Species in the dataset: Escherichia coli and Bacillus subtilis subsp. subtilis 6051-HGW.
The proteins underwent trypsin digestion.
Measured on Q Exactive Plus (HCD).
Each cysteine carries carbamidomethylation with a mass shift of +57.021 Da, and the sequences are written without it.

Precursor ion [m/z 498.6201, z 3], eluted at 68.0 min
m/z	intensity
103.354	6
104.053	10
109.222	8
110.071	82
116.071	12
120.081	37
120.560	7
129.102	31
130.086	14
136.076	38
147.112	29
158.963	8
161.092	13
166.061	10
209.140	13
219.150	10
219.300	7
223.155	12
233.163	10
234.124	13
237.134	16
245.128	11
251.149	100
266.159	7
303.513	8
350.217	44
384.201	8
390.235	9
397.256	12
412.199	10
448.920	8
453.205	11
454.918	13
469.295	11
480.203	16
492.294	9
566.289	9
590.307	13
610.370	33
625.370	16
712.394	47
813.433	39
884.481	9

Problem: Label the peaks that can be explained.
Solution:
* 147.112 = y1
* 397.256 = y3
* 625.370 = y5
* 712.394 = y6
* 813.433 = y7
* 884.481 = y8
* 251.149 = b2
* 350.217 = b3
* 610.370 = b5
* 129.102 = y1-H2O
* 130.086 = y1-NH3
* 223.155 = a2
* 209.140 = int HV-CO
* 237.134 = int HV
* 384.201 = int HVF
* 453.205 = int SDIH
* 110.071 = Imm-H
* 120.081 = Imm-F

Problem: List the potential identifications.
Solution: IHVFIATSDIHLK
Match confidence: 99%
Next best: none